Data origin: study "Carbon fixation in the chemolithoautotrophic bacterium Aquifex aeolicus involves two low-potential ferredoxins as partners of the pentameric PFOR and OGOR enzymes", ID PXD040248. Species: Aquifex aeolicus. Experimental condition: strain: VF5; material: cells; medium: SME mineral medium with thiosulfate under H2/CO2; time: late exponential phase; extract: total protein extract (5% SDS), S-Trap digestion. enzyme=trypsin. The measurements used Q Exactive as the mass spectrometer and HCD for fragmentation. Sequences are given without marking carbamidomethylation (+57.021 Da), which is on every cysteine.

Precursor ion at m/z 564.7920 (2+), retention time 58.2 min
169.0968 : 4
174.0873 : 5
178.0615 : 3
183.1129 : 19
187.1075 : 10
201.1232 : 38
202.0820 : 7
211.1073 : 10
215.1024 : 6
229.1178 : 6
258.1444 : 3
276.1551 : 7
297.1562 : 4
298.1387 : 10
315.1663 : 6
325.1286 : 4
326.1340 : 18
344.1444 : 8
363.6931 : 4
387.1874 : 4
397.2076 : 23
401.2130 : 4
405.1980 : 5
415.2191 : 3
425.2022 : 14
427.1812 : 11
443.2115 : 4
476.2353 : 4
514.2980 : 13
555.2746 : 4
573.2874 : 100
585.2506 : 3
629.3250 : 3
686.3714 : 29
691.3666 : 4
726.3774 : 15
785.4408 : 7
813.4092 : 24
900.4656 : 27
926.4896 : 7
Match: EVDVIPAEEK
Probability: 99%
Mods: none | Molecular formula: C49H81N11O19 | Calculated monoisotopic mass: 1127.5710 Da | Intensity explained: 69% | Cleavages seen: 7 of 9 | Protein: DNA-directed RNA polymerase subunit beta' (rpoC, O67763) | Position in protein: 1553-1562 | Organism: Aquifex aeolicus | Observed mass: 1127.569 Da
Interpreted peaks:
169.0968 : 4 [internal PA]
174.0873 : 5 [unknown]
178.0615 : 3 [unknown]
183.1129 : 19 [unknown]
187.1075 : 10 [internal VD-CO]
201.1232 : 38 [a2]
202.0820 : 7 [unknown]
211.1073 : 10 [b2-H2O]
215.1024 : 6 [internal VD]
229.1178 : 6 [b2]
258.1444 : 3 [y2-H2O]
276.1551 : 7 [y2]
297.1562 : 4 [unknown]
298.1387 : 10 [internal PAE]
315.1663 : 6 [unknown]
325.1286 : 4 [unknown]
326.1340 : 18 [b3-H2O]
344.1444 : 8 [b3]
363.6931 : 4 [unknown]
387.1874 : 4 [y3-H2O]
397.2076 : 23 [unknown]
401.2130 : 4 [unknown]
405.1980 : 5 [y3]
415.2191 : 3 [a4]
425.2022 : 14 [b4-H2O]
427.1812 : 11 [internal PAEE]
443.2115 : 4 [b4]
476.2353 : 4 [y4]
514.2980 : 13 [unknown]
555.2746 : 4 [y5-H2O]
573.2874 : 100 [y5]
585.2506 : 3 [unknown]
629.3250 : 3 [unknown]
686.3714 : 29 [y6]
691.3666 : 4 [unknown]
726.3774 : 15 [unknown]
785.4408 : 7 [y7]
813.4092 : 24 [unknown]
900.4656 : 27 [y8]
926.4896 : 7 [unknown]